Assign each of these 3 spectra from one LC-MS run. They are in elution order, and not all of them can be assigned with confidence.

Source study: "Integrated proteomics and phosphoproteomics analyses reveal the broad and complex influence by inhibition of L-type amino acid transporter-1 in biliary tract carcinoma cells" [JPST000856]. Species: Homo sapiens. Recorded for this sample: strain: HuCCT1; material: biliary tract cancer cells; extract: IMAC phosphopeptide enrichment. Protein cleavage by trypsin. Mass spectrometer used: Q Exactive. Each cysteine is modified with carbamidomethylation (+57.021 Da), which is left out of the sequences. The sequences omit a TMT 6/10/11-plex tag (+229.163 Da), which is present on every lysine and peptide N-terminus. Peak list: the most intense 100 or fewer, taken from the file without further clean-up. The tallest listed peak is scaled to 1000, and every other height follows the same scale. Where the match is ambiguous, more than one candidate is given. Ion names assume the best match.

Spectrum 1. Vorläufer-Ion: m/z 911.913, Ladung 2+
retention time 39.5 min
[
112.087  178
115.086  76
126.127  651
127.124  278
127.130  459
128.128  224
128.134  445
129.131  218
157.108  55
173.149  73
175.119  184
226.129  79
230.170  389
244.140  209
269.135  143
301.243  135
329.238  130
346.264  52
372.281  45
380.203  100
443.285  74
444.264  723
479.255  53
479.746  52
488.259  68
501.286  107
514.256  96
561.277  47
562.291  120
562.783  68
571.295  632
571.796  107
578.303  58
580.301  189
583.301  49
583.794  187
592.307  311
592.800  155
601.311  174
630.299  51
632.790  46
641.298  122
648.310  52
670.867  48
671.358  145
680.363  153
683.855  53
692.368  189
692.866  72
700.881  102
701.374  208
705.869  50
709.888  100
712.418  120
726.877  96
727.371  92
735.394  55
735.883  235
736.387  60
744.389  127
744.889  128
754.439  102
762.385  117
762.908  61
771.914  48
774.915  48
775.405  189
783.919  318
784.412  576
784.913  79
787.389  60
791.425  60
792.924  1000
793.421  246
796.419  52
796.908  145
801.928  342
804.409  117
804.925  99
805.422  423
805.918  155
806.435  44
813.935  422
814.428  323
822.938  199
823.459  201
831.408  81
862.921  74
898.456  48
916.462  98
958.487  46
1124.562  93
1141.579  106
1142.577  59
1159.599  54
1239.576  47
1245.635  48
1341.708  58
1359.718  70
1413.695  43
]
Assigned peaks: 112.09: imm. R-NH3, 126.13: reporter, 127.12: reporter, 127.13: reporter, 128.13: reporter, 128.13: reporter, 129.13: reporter, 157.11: y1-H2O+, 175.12: y1+, 230.17: cleaved tag, 244.14: y2-H3PO4+, 301.24: a1+, 329.24: b1+, 444.26: b2+, 501.29: b3+, 641.30: y11-H3PO4++, 692.37: b11-H3PO4++, 692.87: b11-H3PO4++ isotope, 754.44: b5+, 804.41: y7-H3PO4+, 823.46: b6-H3PO4+, 862.92: precursor-H3PO4++
Best candidate: VDGPRS(+79.97)PSYGRS(+79.97)R - 0.75; else VDGPRS(+79.97)PS(+79.97)YGRSR - 0.20
Observed mass: 1821.811 Da

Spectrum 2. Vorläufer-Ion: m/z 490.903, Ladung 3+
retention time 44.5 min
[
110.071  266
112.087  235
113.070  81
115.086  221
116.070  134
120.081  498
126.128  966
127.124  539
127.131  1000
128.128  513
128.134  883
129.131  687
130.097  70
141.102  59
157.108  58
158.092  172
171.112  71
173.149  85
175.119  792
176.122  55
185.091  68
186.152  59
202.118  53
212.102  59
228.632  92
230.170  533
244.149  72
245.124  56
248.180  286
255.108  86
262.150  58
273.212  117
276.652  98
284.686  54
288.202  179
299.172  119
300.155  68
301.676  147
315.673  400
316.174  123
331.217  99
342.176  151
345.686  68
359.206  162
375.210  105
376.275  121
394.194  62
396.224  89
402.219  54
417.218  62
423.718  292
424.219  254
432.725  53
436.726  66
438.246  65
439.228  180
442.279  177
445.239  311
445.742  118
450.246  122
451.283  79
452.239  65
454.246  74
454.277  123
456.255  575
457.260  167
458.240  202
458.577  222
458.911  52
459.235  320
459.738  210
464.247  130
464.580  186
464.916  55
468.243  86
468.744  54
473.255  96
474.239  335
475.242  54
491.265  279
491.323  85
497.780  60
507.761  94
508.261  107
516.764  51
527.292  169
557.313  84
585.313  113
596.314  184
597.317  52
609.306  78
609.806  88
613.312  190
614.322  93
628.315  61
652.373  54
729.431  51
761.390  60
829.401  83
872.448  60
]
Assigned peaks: 112.09: imm. R-NH3, 120.08: imm. F, 126.13: reporter, 127.12: reporter, 127.13: reporter, 128.13: reporter, 128.13: reporter, 129.13: reporter, 157.11: y1-H2O+, 158.09: y1-NH3+, 175.12: y1+, 176.12: y1+ isotope, 185.09: int(PS), 228.63: y4++, 230.17: cleaved tag, 245.12: y2-NH3+, 262.15: y2+, 315.67: b3++, 316.17: b3++ isotope, 331.22: a1+, 342.18: y3-NH3+, 423.72: b5-H3PO4++, 424.22: b5-H3PO4++ isotope, 438.25: y4-H2O+, 439.23: y4-NH3+, 450.25: y8-H3PO4++, 456.26: y4+, 457.26: y4+ isotope, 458.24: precursor-H3PO4+++, 458.58: precursor-H3PO4+++ isotope, 458.91: precursor-H3PO4+++ 2nd isotope, 459.24: b6-H3PO4++, 459.74: b6-H3PO4++ isotope, 474.24: b2+, 475.24: b2+ isotope, 507.76: b7-H3PO4++, 508.26: b7-H3PO4++ isotope, 527.29: y5+, 596.31: y6-H3PO4+, 597.32: y6-H3PO4+ isotope, 613.31: b3-NH3+
Best candidate: EDRFS(+79.97)APPSR - 0.99
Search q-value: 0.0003
Observed mass: 1469.687 Da

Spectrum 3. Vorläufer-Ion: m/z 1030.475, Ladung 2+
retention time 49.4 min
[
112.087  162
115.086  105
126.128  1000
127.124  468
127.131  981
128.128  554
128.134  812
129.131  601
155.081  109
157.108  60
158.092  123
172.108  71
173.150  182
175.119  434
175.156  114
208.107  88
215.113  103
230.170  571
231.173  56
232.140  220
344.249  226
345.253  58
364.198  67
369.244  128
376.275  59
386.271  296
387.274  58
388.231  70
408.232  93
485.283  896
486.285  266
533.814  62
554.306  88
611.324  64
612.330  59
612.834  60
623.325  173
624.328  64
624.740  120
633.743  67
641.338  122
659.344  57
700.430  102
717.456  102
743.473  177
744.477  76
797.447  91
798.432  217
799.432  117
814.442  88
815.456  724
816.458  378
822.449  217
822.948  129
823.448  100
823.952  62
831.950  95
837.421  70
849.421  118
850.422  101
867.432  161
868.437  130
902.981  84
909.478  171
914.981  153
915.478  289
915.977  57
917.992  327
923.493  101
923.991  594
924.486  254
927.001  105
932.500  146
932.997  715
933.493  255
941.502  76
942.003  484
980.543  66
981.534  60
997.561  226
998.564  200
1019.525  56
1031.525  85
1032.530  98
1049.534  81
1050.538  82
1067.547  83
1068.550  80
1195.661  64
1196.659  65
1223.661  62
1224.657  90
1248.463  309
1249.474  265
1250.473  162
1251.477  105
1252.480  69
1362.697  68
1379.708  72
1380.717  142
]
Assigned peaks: 112.09: imm. R-NH3, 126.13: reporter, 127.12: reporter, 127.13: reporter, 128.13: reporter, 128.13: reporter, 129.13: reporter, 157.11: y1-H2O+, 158.09: y1-NH3+, 175.12: y1+, 215.11: y2-NH3+, 230.17: cleaved tag, 231.17: cleaved tag isotope, 232.14: y2+, 386.27: b1+, 387.27: b1+ isotope, 388.23: y4+, 485.28: y5+, 486.29: y5+ isotope, 554.31: y6-H3PO4+, 641.34: y7-H3PO4+, 700.43: b4+, 797.45: b5-H2O+, 798.43: b5-NH3+, 799.43: b5-NH3+ isotope, 815.46: b5+, 816.46: b5+ isotope, 867.43: y9-H3PO4+, 868.44: y9-H3PO4+ isotope, 997.56: b7-H3PO4+, 998.56: b7-H3PO4+ isotope, 1223.66: b9-H3PO4+, 1224.66: b9-H3PO4+ isotope
Best candidate: RVTNDIS(+79.97)PESS(+79.97)PGVGR - 0.95
Observed mass: 2058.935 Da